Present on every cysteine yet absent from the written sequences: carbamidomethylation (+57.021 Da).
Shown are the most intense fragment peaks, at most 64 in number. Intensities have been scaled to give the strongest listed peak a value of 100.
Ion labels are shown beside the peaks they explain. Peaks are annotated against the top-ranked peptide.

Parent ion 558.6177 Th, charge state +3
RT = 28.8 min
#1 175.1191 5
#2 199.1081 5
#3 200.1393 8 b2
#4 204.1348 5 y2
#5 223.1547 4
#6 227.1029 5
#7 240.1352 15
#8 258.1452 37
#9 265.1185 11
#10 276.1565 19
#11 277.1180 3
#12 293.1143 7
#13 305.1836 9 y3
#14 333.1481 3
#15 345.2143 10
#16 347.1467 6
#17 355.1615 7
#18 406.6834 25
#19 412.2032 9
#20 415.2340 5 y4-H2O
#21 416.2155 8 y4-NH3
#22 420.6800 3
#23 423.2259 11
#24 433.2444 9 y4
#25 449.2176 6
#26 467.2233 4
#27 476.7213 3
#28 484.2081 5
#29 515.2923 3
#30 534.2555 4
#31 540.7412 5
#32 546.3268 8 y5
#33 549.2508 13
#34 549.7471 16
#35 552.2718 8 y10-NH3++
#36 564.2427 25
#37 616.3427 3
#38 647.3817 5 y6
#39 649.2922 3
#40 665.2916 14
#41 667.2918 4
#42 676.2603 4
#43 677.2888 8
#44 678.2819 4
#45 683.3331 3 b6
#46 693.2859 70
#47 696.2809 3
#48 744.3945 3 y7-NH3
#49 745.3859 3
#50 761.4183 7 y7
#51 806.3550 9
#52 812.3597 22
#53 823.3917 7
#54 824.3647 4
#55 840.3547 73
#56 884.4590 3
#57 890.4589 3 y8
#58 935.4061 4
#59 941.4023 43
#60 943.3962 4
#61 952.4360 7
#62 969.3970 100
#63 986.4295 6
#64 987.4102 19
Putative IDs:
1. AKPEQETENTIQTGK - 90%
Chemical formula: C69H116N20O28 | Calculated monoisotopic mass: 1672.8268 Da | Matched intensity: 10% | Backbone bonds with an ion: 9 of 14 | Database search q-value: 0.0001 | Stretches of unproven order: A1-K2, P3-E6, G14-K15
Probable co-eluting peptide: YERDEFEK (2+, m/z 558.25): y2 276.1565, b2 293.1143, y3 423.2259, b3 449.2176, b4 564.2427, y5 667.2918, b5 693.2859, b6 840.3547, y7 952.4360, b7 969.3970

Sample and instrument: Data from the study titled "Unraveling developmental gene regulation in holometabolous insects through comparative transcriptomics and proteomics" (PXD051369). Species sampled: Bombyx mori. Conditions of this sample: material: whole animal; time: pupa, day 3 post-pupation; stage: pupa. The protease used was trypsin. Measured on Orbitrap Exploris 480 (HCD).